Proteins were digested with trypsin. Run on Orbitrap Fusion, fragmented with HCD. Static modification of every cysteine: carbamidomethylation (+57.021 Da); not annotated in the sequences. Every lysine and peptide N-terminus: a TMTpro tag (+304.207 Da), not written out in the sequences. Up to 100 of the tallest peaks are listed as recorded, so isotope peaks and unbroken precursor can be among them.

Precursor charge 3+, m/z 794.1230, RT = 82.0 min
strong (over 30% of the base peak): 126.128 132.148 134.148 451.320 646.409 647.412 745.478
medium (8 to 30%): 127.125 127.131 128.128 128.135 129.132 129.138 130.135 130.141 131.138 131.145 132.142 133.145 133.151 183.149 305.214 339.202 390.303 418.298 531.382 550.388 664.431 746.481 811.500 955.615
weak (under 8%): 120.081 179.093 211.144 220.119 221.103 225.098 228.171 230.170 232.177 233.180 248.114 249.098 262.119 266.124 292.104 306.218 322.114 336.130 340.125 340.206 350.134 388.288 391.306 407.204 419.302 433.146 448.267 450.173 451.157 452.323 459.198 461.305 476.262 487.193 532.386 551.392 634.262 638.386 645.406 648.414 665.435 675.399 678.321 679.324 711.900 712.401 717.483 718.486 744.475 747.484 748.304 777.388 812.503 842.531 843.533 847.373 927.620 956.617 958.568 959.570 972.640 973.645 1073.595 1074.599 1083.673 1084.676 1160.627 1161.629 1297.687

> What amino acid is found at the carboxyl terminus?
Lysine, symbol K.

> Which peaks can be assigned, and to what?
451.320: y1 +K, 550.388: y2 +V, 664.431: y3 +N, 811.500: y4 +F, 958.568: y5 +F, 1073.595: y6 +D, 1160.627: y7 +S, 1297.687: y8 +H, 418.298: b1 +I, 531.382: b2 +L, 646.409: b3 +D, 745.478: b4 +V, 842.531: b5 +P, 955.615: b6 +L, 1083.673: b7 +Q, 711.900: b10^2+ +HSD, 390.303: a1, 717.483: a4, 927.620: a6, 183.149: internal PL-28, 211.144: internal PL, 225.098: internal HS, 262.119: internal FN, 266.124: internal QH, 322.114: internal HSD-18, 339.202: internal PLQ, 340.125: internal HSD, 350.134: internal SDF, 476.262: internal PLQH, 487.193: internal HSDF, 678.321: internal PLQHSD, 120.081: imm(F), 305.214: tag ion, 126.128: reporter ion, 127.125: reporter ion, 127.131: reporter ion, 128.128: reporter ion, 128.135: reporter ion, 129.132: reporter ion, 129.138: reporter ion, 130.135: reporter ion, 130.141: reporter ion, 131.138: reporter ion, 131.145: reporter ion, 132.142: reporter ion, 132.148: reporter ion, 133.145: reporter ion, 133.151: reporter ion, 134.148: reporter ion, 306.218: tag ion iso1, 340.206: internal PLQ iso1, 391.306: a1 iso1, 419.302: b1 iso1, 452.323: y1 iso1, 532.386: b2 iso1, 551.392: y2 iso1, 647.412: b3 iso1, 648.414: b3 iso2, 665.435: y3 iso1, 679.324: internal PLQHSD iso1, 712.401: b10^2+ iso1, 718.486: a4 iso1, 746.481: b4 iso1, 747.484: b4 iso2, 812.503: y4 iso1, 843.533: b5 iso1, 956.617: b6 iso1, 959.570: y5 iso1, 1074.599: y6 iso1, 1084.676: b7 iso1, 1161.629: y7 iso1

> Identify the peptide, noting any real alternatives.
ILDVPLQHSDFFNVK
How sure: 99%
Could also be: none

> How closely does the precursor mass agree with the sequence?
A theoretical m/z of 794.1222 puts the error at +1.0 ppm.

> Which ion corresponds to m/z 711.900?
It is b10^2+ at m/z 711.900: the first 10 residues (ILDVPLQHSD), charge 2+.

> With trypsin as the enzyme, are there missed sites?
No missed cleavages.